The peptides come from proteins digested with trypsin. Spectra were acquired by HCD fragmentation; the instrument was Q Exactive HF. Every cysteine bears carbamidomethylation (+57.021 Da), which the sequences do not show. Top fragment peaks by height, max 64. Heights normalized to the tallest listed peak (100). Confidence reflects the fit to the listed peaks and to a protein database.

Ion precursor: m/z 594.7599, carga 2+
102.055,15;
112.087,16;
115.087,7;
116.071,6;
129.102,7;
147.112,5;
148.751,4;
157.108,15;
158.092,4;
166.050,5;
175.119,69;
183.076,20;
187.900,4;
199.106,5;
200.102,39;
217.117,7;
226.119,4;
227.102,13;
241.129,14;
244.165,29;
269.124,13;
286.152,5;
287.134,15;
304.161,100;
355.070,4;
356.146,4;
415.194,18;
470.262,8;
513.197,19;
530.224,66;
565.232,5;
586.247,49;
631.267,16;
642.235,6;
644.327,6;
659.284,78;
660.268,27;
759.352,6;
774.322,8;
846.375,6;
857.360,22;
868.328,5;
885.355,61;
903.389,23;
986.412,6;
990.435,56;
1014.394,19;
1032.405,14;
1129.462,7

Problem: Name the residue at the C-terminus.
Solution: Arginine (R).

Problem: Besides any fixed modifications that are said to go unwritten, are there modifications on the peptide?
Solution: No.

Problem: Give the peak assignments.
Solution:
* 175.119 = y1 +R
* 304.161 = y2 +E
* 774.322 = y6
* 1032.405 = y8 +EE
* 286.152 = b2 +RE
* 415.194 = b3 +E
* 530.224 = b4 +D
* 885.355 = b7 +EPE
* 1014.394 = b8 +E
* 157.108 = y1-H2O
* 158.092 = y1-NH3
* 287.134 = y2-NH3
* 269.124 = b2-NH3
* 513.197 = b4-NH3
* 642.235 = b5-NH3
* 868.328 = b7-NH3
* 857.360 = a7
* 586.247 = parent-NH3²⁺
* 199.106 = internal EP-CO
* 227.102 = internal EP
* 356.146 = internal EPE
* 102.055 = immonium E
* 112.087 = immonium R-NH3

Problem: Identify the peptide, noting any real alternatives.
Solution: REEDEPEER (0.99)

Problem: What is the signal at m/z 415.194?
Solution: You are looking at b3 at m/z 415.194, which corresponds to the first 3 residues (REE), charge 1+.

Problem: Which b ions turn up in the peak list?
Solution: b2, b3, b4, b7 and b8.

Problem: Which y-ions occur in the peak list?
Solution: y1, y2, y6 and y8.

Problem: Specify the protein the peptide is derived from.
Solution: Heterogeneous nuclear ribonucleoprotein U-like protein 2 (HNRNPUL2, Q1KMD3), residues 152 to 160.